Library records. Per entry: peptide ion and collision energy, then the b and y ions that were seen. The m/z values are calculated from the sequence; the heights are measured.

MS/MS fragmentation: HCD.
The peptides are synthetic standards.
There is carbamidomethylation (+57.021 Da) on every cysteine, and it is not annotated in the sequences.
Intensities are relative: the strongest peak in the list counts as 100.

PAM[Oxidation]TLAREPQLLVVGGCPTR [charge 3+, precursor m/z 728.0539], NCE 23
169.097 9 b2
175.119 2 y1
316.133 9 b3
373.219 7 y3
373.684 6 y7 2+
417.180 5 b4
423.219 5 y8 2+
492.253 1 b9 2+
530.264 7 b5
533.250 5 y4
556.282 36 b10 2+
590.271 24 y5
601.301 2 b6
612.824 71 b11 2+
647.293 100 y6
648.858 3 y12 2+
669.366 95 b12 2+
718.900 80 b13 2+
746.361 97 y7
757.403 5 b7
768.434 25 b14 2+
791.430 2 y14 2+
796.945 8 b15 2+
826.949 17 y15 2+
845.430 52 y8
883.491 7 y16 2+
886.445 6 b8
905.471 2 b17 2+
934.015 8 y17 2+
958.514 17 y9
1007.532 11 y18 2+
1071.598 6 y10
1111.556 2 b10
1224.641 5 b11
1337.725 3 b12
1436.793 2 b13

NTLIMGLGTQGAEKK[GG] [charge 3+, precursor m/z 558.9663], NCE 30
131.081 4 y1 2+
216.098 48 b2
261.156 22 y1
295.169 3 y4 2+
329.182 40 b3
387.709 5 y6 2+
389.251 23 y2
438.233 8 y7 2+
442.266 16 b4
466.743 6 y8 2+
518.293 17 y3
523.285 8 y9 2+
551.796 12 y10 2+
573.307 5 b5
589.330 26 y4
617.316 29 y11 2+
630.328 8 b6
646.352 100 y5
673.858 14 y12 2+
730.401 8 y13 2+
743.412 4 b7
774.410 18 y6
800.433 3 b8
875.458 12 y7
932.480 37 y8
1045.564 5 y9
1102.585 14 y10
1233.626 6 y11

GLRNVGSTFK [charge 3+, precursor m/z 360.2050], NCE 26
147.113 22 y1
164.111 2 b3 2+
171.113 7 b2
198.118 2 y3 2+
221.132 9 b4 2+
241.634 5 y4 2+
270.666 6 b5 2+
294.181 40 y2
319.679 2 y6 2+
327.214 15 b3
395.229 24 y3
441.257 78 b4
454.751 44 y8 2+
482.261 50 y4
511.293 3 y9 2+
539.282 100 y5
597.347 7 b6
638.351 1 y6
684.379 1 b7

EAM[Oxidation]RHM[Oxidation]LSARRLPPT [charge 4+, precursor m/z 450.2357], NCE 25
314.171 43 y3
321.145 14 b5 2+
432.240 14 y11 3+
449.267 29 y8 2+
484.273 43 y12 3+
505.809 57 y9 2+
533.285 100 y13 3+
556.964 57 y14 3+
579.327 71 y10 2+

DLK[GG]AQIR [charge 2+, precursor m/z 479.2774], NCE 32
175.119 14 y1
229.118 6 b2
288.203 9 y2
365.222 17 y5 2+
416.262 19 y3
421.764 7 y6 2+
471.256 18 b3
487.299 100 y4
542.293 2 b4
670.352 1 b5
729.437 54 y5
842.521 1 y6

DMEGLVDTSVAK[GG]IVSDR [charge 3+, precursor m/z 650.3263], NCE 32
175.119 19 y1
247.075 60 b2
290.146 9 y2
376.117 15 b3
377.178 57 y3
416.238 7 y6 2+
433.139 20 b4
451.756 13 y7 2+
476.246 67 y4
501.291 8 y8 2+
544.807 9 y9 2+
546.223 10 b5
589.330 67 y5
595.330 14 y10 2+
652.844 26 y11 2+
702.378 24 y12 2+
758.920 5 y13 2+
787.431 14 y14 2+
831.468 47 y6
851.952 11 y15 2+
902.505 100 y7
1001.574 31 y8
1088.606 38 y9
1189.654 25 y10
1304.680 47 y11
1403.749 7 y12

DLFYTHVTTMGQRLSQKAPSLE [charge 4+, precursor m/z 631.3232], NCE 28
148.060 48 y1
229.118 34 b2
261.145 14 y2
376.187 7 b3
445.229 3 y4
628.332 14 y17 3+
657.362 3 y12 2+
662.014 14 y18 3+
716.369 38 y19 3+
765.391 100 y20 3+
773.406 7 y14 2+
792.411 7 b21 3+
823.930 10 y15 2+
832.417 7 b14 2+
873.464 10 y16 2+

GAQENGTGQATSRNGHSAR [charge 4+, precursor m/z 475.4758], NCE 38
129.066 32 b2
175.119 30 y1
235.627 3 y4 2+
246.156 6 y2
257.124 11 b3
333.188 18 y3
352.848 1 y10 3+
386.167 3 b4
399.210 4 y7 2+
414.541 2 y12 3+
442.726 26 y8 2+
470.247 6 y4
493.250 55 y9 2+
527.268 11 y5
528.768 100 y10 2+
592.798 28 y11 2+
621.308 80 y12 2+
641.311 14 y6
671.832 18 y13 2+
700.343 28 y14 2+
757.364 10 y15 2+
821.886 1 y16 2+

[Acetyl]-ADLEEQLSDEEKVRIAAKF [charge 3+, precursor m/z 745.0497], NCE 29
166.086 11 y1
229.082 16 b2
294.181 8 y2
342.166 52 b3
365.218 3 y3
466.806 2 y8 2+
471.209 26 b4
531.327 2 y9 2+
549.340 2 y5
595.848 5 y10 2+
600.251 9 b5
653.362 8 y11 2+
696.878 43 y12 2+
705.441 5 y6
728.310 3 b6
753.420 42 y13 2+
804.509 2 y7
817.449 33 y14 2+
841.394 3 b7
881.970 92 y15 2+
932.604 2 y8
946.492 100 y16 2+
1003.034 14 y17 2+
1034.531 13 b18 2+
1060.547 17 y18 2+
1392.748 4 y12

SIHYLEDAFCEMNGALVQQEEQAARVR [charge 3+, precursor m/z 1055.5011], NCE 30
175.119 10 y1
201.123 1 b2
274.187 1 y2
338.182 100 b3
350.714 5 y6 2+
415.236 2 y7 2+
479.757 2 y8 2+
501.246 44 b4
501.326 2 y4
607.815 7 y10 2+
614.330 16 b5
657.350 2 y11 2+
700.421 5 y6
713.892 2 y12 2+
743.372 10 b6
749.410 1 y13 2+
777.921 6 y14 2+
834.942 5 y15 2+
858.399 11 b7
900.463 11 y16 2+
929.436 8 b8
964.984 9 y17 2+
1044.999 21 y18 2+
1076.505 5 b9
1118.534 27 y19 2+
1154.052 42 y20 2+
1211.566 34 y21 2+
1276.087 53 y22 2+
1332.629 71 y23 2+
1414.161 61 y24 2+
1482.690 4 y25 2+

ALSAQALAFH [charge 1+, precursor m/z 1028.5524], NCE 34
156.077 100 y1
185.128 18 b2
272.160 17 b3
303.145 58 y2
343.198 15 b4
374.182 36 y3
471.256 26 b5
487.266 23 y4
542.293 48 b6
558.303 16 y5
655.377 12 b7
686.362 3 y6
726.414 7 b8
757.399 3 y7
844.431 3 y8
873.483 1 b9

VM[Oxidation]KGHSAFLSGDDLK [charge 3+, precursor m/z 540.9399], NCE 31
147.113 23 y1
247.111 12 b2
260.197 53 y2
285.147 4 b5 2+
317.656 1 y6 2+
328.663 8 b6 2+
364.181 20 b7 2+
374.198 2 y7 2+
375.224 12 y3
437.716 25 b8 2+
490.251 4 y4
494.258 10 b9 2+
537.774 2 b10 2+
547.272 25 y5
569.286 8 b5
595.296 5 y11 2+
623.798 7 b12 2+
634.304 100 y6
656.318 2 b6
681.311 11 b13 2+
687.854 25 y13 2+
727.356 9 b7
747.388 49 y7
761.372 19 y14 2+
874.424 13 b8
894.457 38 y8
965.494 11 y9
987.508 4 b9
1052.526 8 y10
1246.589 2 b12

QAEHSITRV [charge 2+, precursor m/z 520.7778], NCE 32
200.103 12 b2
274.187 5 y2
329.146 8 b3
356.709 45 y6 2+
375.235 16 y3
421.230 5 y7 2+
456.749 11 y8 2+
462.238 57 b8 2+
488.319 21 y4
575.351 100 y5
712.410 54 y6
841.453 42 y7
912.490 11 y8

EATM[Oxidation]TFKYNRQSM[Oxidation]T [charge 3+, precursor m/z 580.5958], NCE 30
120.066 55 y1
201.087 13 b2
267.101 18 y2
302.135 10 b3
354.133 7 y3
522.251 22 y8 2+
595.785 30 y9 2+
638.293 22 y5
646.309 67 y10 2+
719.826 77 y11 2+
752.336 24 y6
770.350 100 y12 2+
805.869 13 y13 2+
810.861 11 b13 2+
915.399 31 y7
1043.494 14 y8